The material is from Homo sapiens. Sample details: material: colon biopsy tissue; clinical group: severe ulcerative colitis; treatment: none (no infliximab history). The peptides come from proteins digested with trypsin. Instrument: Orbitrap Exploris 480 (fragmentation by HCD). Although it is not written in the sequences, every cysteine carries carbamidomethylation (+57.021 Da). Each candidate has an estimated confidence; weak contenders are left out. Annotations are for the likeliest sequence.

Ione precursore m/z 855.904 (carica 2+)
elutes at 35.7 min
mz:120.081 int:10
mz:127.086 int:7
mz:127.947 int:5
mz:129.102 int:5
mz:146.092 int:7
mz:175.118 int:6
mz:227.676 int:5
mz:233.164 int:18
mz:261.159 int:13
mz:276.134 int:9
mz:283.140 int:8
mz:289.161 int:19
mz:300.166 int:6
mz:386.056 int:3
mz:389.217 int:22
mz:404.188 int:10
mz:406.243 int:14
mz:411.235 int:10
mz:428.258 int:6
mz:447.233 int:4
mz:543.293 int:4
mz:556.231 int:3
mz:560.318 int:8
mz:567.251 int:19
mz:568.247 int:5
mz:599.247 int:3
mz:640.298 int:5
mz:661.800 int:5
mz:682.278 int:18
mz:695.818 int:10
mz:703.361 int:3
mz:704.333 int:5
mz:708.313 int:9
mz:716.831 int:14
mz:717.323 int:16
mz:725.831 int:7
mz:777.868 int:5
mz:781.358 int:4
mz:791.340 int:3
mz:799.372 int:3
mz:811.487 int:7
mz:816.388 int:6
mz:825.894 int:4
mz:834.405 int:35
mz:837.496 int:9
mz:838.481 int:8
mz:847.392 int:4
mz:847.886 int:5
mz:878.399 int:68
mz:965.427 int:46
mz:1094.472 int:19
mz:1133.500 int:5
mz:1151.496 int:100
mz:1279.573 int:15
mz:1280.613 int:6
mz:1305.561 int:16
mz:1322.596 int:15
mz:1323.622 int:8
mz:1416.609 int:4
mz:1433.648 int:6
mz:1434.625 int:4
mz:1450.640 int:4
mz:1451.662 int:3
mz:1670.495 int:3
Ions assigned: 120.081 = F immonium; 175.118 = y1; 233.164 = a2; 261.159 = b2; 276.134 = int(FQ); 289.161 = y3; 300.166 = int(QK[+43.0058]); 389.217 = b3; 404.188 = y4; 447.233 = int(FQK[+43.0058]); 543.293 = b4-17; 560.318 = b4; 567.251 = y5; 661.800 = y12(2+); 682.278 = y6; 716.831 = y13-18(2+); 717.323 = y13-17(2+); 725.831 = y13(2+); 799.372 = y14(2+); 816.388 = b7-17; 847.392 = precursor-17(2+); 847.886 = precursor-17(2+) M+1; 878.399 = y8; 965.427 = y9; 1094.472 = y10; 1151.496 = y11; 1305.561 = y12-17; 1322.596 = y12
Proposed peptide: IFQK[+43.0058]GESPVDYDGGR, 90%
Modifications: carbamylation on K4; Monoisotopic mass: 1709.8009 Da; Intensity explained: 66%; Bonds covered: 12 of 14; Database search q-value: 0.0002; Measured neutral mass: 1709.793 Da